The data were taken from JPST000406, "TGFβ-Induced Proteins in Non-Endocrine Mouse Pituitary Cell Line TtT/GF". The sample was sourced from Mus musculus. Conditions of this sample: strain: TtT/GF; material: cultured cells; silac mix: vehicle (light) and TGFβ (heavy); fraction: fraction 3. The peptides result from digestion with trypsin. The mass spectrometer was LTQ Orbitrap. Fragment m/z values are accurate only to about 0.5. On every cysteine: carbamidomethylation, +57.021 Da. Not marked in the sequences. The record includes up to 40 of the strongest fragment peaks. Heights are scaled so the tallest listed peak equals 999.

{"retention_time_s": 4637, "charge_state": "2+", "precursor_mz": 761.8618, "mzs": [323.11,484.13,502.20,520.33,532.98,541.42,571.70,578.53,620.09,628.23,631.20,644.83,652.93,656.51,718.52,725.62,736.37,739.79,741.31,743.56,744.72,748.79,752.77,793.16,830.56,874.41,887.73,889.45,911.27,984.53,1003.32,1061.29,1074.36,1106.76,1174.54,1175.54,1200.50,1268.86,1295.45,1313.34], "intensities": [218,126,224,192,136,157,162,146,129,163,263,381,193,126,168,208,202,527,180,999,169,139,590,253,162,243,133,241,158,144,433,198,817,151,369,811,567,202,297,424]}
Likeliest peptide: SFLTAEDCFELGK(+6), 99%
PTMs: a heavy SILAC label on K13; Precursor mass error: -1.7 ppm; Cleavages seen: 8 of 12; From protein: Prolyl 4-hydroxylase subunit alpha-1 (P4ha1, Q60715); Position in protein: 160-172; Species: Mus musculus; Order taken from the database: D7-E10, G12-K13
Fragment matches:
y3	323.11
b5-H2O or y8++	502.20
b5	520.33
b6-H2O	631.20
y11++	644.83
y12++	718.52
y6-H2O	741.31
precursor-H2O++	752.77
y7	874.41
y8	1003.32
y9	1074.36
y10	1175.54
b10	1200.50
b11-H2O	1295.45
b11	1313.34